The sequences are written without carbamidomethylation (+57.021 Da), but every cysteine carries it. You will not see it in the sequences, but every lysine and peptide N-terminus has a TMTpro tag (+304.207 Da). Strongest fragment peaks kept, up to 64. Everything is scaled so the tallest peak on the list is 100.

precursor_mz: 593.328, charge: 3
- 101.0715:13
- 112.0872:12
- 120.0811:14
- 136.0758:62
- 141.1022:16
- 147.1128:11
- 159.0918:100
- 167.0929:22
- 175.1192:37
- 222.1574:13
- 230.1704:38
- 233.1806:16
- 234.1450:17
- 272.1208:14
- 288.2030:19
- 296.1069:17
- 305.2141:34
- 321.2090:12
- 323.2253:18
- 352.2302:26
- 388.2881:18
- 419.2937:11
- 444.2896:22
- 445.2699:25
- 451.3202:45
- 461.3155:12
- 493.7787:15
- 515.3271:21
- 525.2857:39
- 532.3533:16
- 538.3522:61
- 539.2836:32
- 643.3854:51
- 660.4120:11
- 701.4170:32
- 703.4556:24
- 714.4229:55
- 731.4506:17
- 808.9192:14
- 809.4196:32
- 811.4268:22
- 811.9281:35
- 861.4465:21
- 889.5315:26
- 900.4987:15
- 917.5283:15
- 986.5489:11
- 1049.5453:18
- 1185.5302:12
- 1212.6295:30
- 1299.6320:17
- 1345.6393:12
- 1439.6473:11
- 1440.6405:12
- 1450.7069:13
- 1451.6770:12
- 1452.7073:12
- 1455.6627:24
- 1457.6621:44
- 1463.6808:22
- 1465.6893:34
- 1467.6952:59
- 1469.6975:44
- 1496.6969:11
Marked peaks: 451.3202 = y1, 538.3522 = y2, 701.4170 = y3, 861.4465 = y4, 461.3155 = b1, 532.3533 = b2, 660.4120 = b3, 731.4506 = b4, 917.5283 = b5, 539.2836 = b6(2+), 515.3271 = b2-NH3, 643.3854 = b3-NH3, 714.4229 = b4-NH3, 900.4987 = b5-NH3, 703.4556 = a4, 889.5315 = a5, 101.0715 = immonium Q, 112.0872 = immonium R-NH3, 136.0758 = immonium Y, 159.0918 = immonium W, 305.2141 = intact tag
Putative peptide: RAQAWCYSK
Chance of being right: 99%
Monoisotopic mass: 1776.9591 Da; Intensity explained: 42%; Bond coverage: 8 of 8; From protein: Ras-related protein Rab-7a (RAB7A, P51149); Position in protein: 138-146; Species: Homo sapiens

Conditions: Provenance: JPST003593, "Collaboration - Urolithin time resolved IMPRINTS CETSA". The analysed material came from Homo sapiens. Conditions of this sample: strain: HEK293; material: cells; fraction: 18. Digestion protease: trypsin. MS2 spectra: HCD, acquired on Q Exactive.